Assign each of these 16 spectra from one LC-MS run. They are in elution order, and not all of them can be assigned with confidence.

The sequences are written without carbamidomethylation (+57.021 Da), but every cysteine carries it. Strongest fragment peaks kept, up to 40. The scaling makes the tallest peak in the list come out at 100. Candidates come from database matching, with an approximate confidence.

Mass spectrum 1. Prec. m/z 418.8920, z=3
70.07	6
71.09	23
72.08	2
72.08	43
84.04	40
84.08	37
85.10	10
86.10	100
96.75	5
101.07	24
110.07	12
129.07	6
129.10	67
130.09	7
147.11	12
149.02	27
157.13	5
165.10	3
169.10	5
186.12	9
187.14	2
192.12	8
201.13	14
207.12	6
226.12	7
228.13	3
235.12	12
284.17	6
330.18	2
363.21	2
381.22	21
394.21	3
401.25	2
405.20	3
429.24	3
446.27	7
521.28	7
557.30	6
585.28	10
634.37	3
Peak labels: Imm-P at 70.07; Imm-V at 72.08; Imm-Q-NH3 at 84.04; Imm-K-NH3 at 84.08; Imm-L/I at 86.10; Imm-Q at 101.07; Imm-H at 110.07; y1-H2O at 129.10; y1-NH3 at 130.09; y1 at 147.11; b2-NH3 at 169.10; b2 at 186.12; int PH-CO at 207.12; b3-NH3 at 226.12; int VQ at 228.13; int PH at 235.12; y2 at 284.17; b4 at 330.18; y3-H2O at 363.21; y3 at 381.22; a5 at 401.25; y7-NH3++ at 405.20; b5 at 429.24; y5-CH4SO at 521.28; b6 at 557.30; y5 at 585.28; y6-CH4SO at 634.37
Peptide call: GKGSVQLGM[Oxidation]PHK
Estimated probability: 99%
Protein: Large ribosomal subunit protein eL21 (TRIADDRAFT_37276, B3RMF8)

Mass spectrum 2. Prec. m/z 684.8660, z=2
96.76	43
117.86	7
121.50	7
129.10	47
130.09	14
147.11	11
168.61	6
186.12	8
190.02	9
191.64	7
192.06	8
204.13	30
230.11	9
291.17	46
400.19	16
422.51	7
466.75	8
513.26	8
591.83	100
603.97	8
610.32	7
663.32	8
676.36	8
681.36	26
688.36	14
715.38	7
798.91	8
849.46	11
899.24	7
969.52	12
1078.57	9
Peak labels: y1-H2O at 129.10; y1-NH3 at 130.09; y1 at 147.11; y2-H2O at 186.12; y2 at 204.13; int TQ at 230.11; y3 at 291.17; b4 at 400.19; b10-H2O++ at 466.75; y12++ at 591.83; b6 at 610.32; prec-NH3++ at 676.36; b7 at 681.36; y7 at 688.36; b9 at 849.46; y10 at 969.52; b11 at 1078.57
Peptide call: ADGRPLAPATQSGK
Estimated probability: 99%
Protein: Perlecan-like perl 1 protein (perl 1, A0A0F6QN00)

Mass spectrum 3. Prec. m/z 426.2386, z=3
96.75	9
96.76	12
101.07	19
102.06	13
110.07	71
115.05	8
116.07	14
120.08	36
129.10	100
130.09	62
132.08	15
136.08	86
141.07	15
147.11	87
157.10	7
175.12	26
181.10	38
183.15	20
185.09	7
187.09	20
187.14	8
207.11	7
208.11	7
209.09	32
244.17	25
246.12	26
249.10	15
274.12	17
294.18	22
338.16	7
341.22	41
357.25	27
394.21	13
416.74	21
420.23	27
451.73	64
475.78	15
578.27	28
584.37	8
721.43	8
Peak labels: a1 at 101.07; Imm-H at 110.07; y1-H2O at 129.10; y1-NH3 at 130.09; y1 at 147.11; b2-H2O at 208.11; b2-NH3 at 209.09; b6-H2O++ at 338.16; y3 at 357.25; y7-NH3++ at 416.74; prec-H2O+++ at 420.23; b8-H2O++ at 451.73; y8++ at 475.78; y5 at 584.37; y6 at 721.43
Peptide call: QPTTQHLNPIK
Estimated probability: 99%
Protein: 2-hydroxyacyl-CoA lyase 2 (TRIADDRAFT_51690, B3RKI2)

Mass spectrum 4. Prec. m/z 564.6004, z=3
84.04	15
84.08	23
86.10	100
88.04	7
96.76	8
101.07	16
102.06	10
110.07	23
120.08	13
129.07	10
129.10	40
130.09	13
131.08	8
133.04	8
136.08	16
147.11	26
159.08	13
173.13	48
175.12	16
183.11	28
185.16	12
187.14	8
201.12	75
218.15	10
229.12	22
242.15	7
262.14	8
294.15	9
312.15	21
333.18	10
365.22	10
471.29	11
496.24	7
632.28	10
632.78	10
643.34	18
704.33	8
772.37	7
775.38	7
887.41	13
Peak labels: Imm-E-H2O at 84.04; Imm-K-NH3 at 84.08; Imm-D at 88.04; a1 at 102.06; Imm-H at 110.07; y1-H2O at 129.10; y1-NH3 at 130.09; Imm-Y at 136.08; y1 at 147.11; a2 at 201.12; b2 at 229.12; y2 at 262.14; b3-H2O at 312.15; y3 at 333.18; y4 at 496.24; y12++ at 632.28; y12++ isotope at 632.78; y7 at 775.38
Peptide call: EVTVTGTNDAAHYADK
Estimated probability: 99%
Protein: K Homology domain-containing protein (TRIADDRAFT_28388, B3S381)

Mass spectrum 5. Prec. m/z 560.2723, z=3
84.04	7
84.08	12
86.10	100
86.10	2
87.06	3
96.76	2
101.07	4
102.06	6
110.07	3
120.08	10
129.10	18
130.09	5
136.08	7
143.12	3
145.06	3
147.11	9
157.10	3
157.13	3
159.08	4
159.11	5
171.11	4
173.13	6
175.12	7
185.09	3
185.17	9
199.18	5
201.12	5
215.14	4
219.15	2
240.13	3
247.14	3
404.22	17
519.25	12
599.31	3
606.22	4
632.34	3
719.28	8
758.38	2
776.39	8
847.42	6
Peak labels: Imm-K-NH3 at 84.08; Imm-L/I at 86.10; int GS at 145.06; int GT at 159.08; int SL-CO at 173.13; y1 at 175.12; int SL at 201.12; y4 at 404.22; y5 at 519.25; b5 at 606.22; y6 at 632.34; y8-H2O at 758.38; y8 at 776.39; y9 at 847.42
Peptide call: SKDDCILAGSLDGTAR
Estimated probability: 90%
Protein: Ribosome biogenesis protein WDR12 homolog (TRIADDRAFT_55049, B3RQN1)

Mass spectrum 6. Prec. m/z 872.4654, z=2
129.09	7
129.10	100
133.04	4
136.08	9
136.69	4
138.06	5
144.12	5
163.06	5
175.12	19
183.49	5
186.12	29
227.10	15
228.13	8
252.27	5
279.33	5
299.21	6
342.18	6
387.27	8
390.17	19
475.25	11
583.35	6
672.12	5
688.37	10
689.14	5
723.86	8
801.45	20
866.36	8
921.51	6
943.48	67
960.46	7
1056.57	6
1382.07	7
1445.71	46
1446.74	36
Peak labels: Imm-Y at 136.08; y1 at 175.12; b3 at 299.21; y3 at 387.27; int PEY at 390.17; b6 at 688.37; b7 at 801.45; y8 at 943.48; y9 at 1056.57; y12 at 1445.71
Peptide call: LGKPEYIPSEQDVLR
Estimated probability: 90%
Protein: Guanine nucleotide-binding protein G(I) subunit alpha (TRIADDRAFT_50797, B3S739)

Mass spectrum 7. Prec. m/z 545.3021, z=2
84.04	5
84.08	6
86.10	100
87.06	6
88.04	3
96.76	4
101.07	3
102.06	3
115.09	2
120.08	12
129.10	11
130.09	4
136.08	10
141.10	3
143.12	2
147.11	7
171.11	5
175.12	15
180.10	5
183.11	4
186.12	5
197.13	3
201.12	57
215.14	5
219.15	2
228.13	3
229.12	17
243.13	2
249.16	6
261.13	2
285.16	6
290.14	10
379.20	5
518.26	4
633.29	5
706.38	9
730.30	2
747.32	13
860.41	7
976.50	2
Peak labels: Imm-K-NH3 at 84.08; Imm-L/I at 86.10; Imm-N at 87.06; Imm-D at 88.04; y1-H2O at 129.10; y1-NH3 at 130.09; a2 at 143.12; y1 at 147.11; b2 at 171.11; y2-NH3 at 261.13; b3 at 285.16; y3 at 379.20; y6 at 706.38
Peptide call: IGNVLDVTMK
Estimated probability: 99%
Protein: Alpha-actinin (TRIADDRAFT_37811, B3S0V2)

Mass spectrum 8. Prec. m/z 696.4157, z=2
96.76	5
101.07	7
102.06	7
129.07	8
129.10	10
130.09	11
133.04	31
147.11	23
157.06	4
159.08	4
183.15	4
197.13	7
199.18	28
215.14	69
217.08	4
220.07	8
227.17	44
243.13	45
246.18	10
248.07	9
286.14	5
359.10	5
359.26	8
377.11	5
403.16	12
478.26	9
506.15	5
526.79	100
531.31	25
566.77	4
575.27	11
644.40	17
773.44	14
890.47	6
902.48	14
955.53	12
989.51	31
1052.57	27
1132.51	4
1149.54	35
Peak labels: Imm-Q at 101.07; y1-H2O at 129.10; y1-NH3 at 130.09; y1 at 147.11; a2 at 199.18; b2 at 227.17; y2 at 246.18; y9++ at 478.26; y10++ at 526.79; y9 at 955.53; y10 at 1052.57
Peptide call: IIIPPNSVQSPVK
Estimated probability: 90%
Protein: Death domain-containing protein (TRIADDRAFT_24276, B3RVS2)

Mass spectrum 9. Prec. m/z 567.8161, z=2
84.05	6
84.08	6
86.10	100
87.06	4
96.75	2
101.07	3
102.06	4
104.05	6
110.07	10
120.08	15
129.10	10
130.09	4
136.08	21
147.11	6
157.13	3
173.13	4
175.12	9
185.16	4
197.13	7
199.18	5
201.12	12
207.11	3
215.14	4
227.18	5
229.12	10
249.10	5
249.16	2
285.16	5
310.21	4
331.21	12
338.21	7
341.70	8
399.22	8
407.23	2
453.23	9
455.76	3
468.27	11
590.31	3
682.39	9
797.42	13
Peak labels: a1 at 84.05; Imm-L/I at 86.10; Imm-Q at 101.07; Imm-H at 110.07; y1 at 175.12; a2 at 197.13; int LI-CO at 199.18; int ID-CO at 201.12; b2-H2O at 207.11; int IT at 215.14; int LI at 227.18; int ID at 229.12; y5++ at 285.16; a3 at 310.21; y3 at 331.21; b3 at 338.21; y6++ at 341.70; y7++ at 399.22; b4 at 453.23; y8++ at 455.76; y4 at 468.27; y6 at 682.39; y7 at 797.42
Peptide call: [Gln->pyro-Glu]-QLIDITHGVR
Estimated probability: 99%
Protein: MICOS complex subunit (TRIADDRAFT_58187, B3S140)

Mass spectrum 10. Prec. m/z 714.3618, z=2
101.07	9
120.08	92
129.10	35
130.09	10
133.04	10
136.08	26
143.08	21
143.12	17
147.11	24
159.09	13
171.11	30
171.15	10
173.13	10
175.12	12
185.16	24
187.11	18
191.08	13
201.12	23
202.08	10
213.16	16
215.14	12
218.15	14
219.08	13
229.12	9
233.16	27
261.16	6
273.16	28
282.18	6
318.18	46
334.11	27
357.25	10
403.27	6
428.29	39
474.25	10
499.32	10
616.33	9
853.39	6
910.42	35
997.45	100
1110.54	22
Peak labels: Imm-F at 120.08; Imm-C(cam) at 133.04; a2 at 143.12; b2 at 171.11; int IS-CO at 173.13; y1 at 175.12; int IS at 201.12; int SGG at 202.08; int FI-CO at 233.16; int FI at 261.16; b3 at 318.18; y8 at 853.39; y9 at 910.42; y10 at 997.45; y11 at 1110.54
Peptide call: VAFISGGGSGICFR
Estimated probability: 90%
Protein: Peroxisomal 2,4-dienoyl-CoA reductase [(3E)-enoyl-CoA-producing] (TRIADDRAFT_31628, B3S9I0)

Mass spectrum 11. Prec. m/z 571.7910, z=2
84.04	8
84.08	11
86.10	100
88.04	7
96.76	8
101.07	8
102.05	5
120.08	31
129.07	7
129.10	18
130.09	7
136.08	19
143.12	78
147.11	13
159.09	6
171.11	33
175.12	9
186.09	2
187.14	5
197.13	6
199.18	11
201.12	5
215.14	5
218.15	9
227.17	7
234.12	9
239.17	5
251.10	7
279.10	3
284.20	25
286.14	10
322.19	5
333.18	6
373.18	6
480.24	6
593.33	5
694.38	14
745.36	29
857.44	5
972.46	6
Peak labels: Imm-K-NH3 at 84.08; Imm-L/I at 86.10; Imm-D at 88.04; Imm-F at 120.08; y1-H2O at 129.10; y1-NH3 at 130.09; Imm-Y at 136.08; a2 at 143.12; y1 at 147.11; b2 at 171.11; int TL-CO at 187.14; int TL-H2O at 197.13; y2-NH3 at 201.12; int TL at 215.14; y2 at 218.15; int DY-CO at 251.10; int DY at 279.10; b3 at 286.14; y3 at 333.18; y4 at 480.24; y5 at 593.33; y6 at 694.38; y7 at 857.44; y8 at 972.46
Peptide call: GLDYTLFDAK
Estimated probability: 99%
Protein: Dynein axonemal assembly factor 10 (TRIADDRAFT_30155, B3S6K8)

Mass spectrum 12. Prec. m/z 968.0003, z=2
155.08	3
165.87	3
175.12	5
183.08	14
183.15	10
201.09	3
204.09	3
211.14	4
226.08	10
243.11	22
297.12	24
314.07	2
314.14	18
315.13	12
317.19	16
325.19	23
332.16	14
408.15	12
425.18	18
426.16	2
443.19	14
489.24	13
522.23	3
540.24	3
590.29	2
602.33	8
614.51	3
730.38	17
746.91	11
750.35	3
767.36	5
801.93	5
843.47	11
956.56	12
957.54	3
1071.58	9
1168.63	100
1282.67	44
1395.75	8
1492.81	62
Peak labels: y1 at 175.12; b2-H2O at 183.08; int PI-CO at 183.15; b2 at 201.09; int PI at 211.14; int NQ at 243.11; b3-H2O at 297.12; int ANQ at 314.14; b3 at 315.13; y3 at 317.19; int PIN at 325.19; b4-H2O at 425.18; b4-NH3 at 426.16; b4 at 443.19; y5 at 489.24; b5-H2O at 522.23; b5 at 540.24; y6 at 602.33; y7 at 730.38; y14++ at 746.91; b7-NH3 at 750.35; b7 at 767.36; y15-H2O++ at 801.93; y8 at 843.47; y9 at 956.56; y10 at 1071.58; y11 at 1168.63; y12 at 1282.67; y13 at 1395.75; y14 at 1492.81
Peptide call: EANQPINPDLIQLGDAAR
Estimated probability: 99%
Protein: RNA helicase (TRIADDRAFT_63563, B3RIS6)

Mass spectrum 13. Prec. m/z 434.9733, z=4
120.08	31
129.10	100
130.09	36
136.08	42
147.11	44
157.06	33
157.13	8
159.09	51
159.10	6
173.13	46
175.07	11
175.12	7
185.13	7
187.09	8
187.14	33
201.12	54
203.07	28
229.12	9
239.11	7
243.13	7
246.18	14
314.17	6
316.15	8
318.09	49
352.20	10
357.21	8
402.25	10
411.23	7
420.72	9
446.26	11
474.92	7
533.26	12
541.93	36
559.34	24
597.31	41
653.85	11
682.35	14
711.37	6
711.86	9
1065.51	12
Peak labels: Imm-F at 120.08; y1-H2O at 129.10; y1-NH3 at 130.09; y1 at 147.11; a2 at 173.13; b2 at 201.12; b3 at 316.15; int SDD at 318.09; int DIK at 357.21; y6++ at 411.23; y8++ at 533.26; y13+++ at 541.93; y9++ at 597.31; y10++ at 653.85; y11++ at 711.37; y8 at 1065.51
Peptide call: ISDDIKDEIERFEK
Estimated probability: 99%
Protein: Sorting nexin-2 (TRIADDRAFT_22154, B3RSC5)

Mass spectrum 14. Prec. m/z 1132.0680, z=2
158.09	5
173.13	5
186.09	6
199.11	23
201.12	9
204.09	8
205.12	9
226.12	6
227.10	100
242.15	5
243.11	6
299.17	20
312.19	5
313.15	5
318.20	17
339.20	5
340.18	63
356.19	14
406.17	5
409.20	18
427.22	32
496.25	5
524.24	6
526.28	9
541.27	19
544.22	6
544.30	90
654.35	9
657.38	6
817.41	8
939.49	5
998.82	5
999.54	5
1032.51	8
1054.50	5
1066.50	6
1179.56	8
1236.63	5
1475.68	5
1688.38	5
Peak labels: a2 at 158.09; b2 at 186.09; y2 at 205.12; b3 at 299.17; int NPT at 313.15; y3 at 318.20; int LPE at 340.18; int LQN at 356.19; int YQN at 406.17; int PELS at 427.22; b5-NH3 at 524.24; y5-H2O at 526.28; b5 at 541.27; y5 at 544.30; y6 at 657.38; b9 at 939.49; b10 at 1054.50; b13-NH3 at 1475.68
Peptide call: NALQNPTSLDFYQNLPELSV
Estimated probability: 90%
Protein: Acetoacetyl-CoA synthetase (TRIADDRAFT_26822, B3RZ05)

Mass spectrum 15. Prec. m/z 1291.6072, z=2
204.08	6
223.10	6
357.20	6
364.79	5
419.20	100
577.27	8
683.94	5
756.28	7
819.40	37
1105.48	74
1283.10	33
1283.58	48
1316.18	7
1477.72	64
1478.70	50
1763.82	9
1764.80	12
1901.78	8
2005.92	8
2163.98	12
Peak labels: b3 at 419.20; y4 at 577.27; y6 at 819.40; y9 at 1105.48; prec-NH3++ at 1283.10; b13 at 1477.72; b16 at 1763.82; b18 at 2005.92; y19 at 2163.98
Peptide call: RFDGFGWNAVIVDGNDIEELCR
Estimated probability: 60%

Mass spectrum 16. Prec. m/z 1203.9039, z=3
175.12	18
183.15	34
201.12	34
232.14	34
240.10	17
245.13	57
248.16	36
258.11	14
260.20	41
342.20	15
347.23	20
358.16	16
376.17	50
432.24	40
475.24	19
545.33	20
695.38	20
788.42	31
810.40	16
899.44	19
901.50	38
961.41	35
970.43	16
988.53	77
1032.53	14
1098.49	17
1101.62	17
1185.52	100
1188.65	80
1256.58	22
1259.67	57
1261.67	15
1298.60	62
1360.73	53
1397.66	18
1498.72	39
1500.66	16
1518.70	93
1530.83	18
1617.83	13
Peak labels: y2 at 248.16; b3 at 342.20; y3 at 347.23; int DLE at 358.16; y6 at 695.38; y7 at 810.40; b8 at 899.44; y8 at 970.43; y9 at 1098.49; y10 at 1185.52; b11 at 1256.58; y11 at 1298.60; y12 at 1397.66; y13 at 1498.72; b13 at 1500.66
Peptide call: IIDLEDAEDEIEDIQQEITVLSQCDSNFVTK
Estimated probability: 90%
Protein: non-specific serine/threonine protein kinase (TRIADDRAFT_49722, B3RM30)

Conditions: Origin (species): Trichoplax sp. H2. Sample conditions: material: whole animals. Protein digestion was performed with trypsin. Precursors were fragmented using HCD; instrument: Q Exactive.